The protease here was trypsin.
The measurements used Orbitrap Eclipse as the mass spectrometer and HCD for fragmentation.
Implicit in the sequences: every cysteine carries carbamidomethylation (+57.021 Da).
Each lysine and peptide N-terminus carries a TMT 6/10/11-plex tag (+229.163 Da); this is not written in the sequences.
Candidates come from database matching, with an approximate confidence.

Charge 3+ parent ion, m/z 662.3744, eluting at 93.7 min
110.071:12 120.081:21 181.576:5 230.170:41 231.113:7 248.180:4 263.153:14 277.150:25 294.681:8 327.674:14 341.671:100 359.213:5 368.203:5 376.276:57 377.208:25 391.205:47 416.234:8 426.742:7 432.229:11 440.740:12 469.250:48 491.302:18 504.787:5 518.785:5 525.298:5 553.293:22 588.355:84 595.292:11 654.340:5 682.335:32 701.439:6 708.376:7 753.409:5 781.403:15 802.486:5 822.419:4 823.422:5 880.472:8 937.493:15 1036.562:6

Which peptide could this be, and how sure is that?
EGHEVVGVFTIPDK - confident

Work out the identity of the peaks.
- 341.671: b4++
- 588.355: y3
- 376.276: y1
- 469.250: b7++
- 391.205: b5++
- 230.170: whole tag
- 682.335: b4
- 277.150: b3++
- 553.293: b3
- 120.081: imm(F)
- 491.302: y2
- 937.493: b7
- 781.403: b5
- 440.740: b6++
- 110.071: imm(H)
- 416.234: b2
- 880.472: b6
- 294.681: y3++
- 701.439: y4
- 1036.562: b8
- 753.409: a5
- 359.213: b1
- 654.340: a4
- 525.298: a3
- 518.785: b8++
- 802.486: y5

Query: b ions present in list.
b1, b2, b3, b4, b5, b6, b7 and b8.

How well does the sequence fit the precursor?
Error in ppm: -1.1 (calculated m/z 662.3751).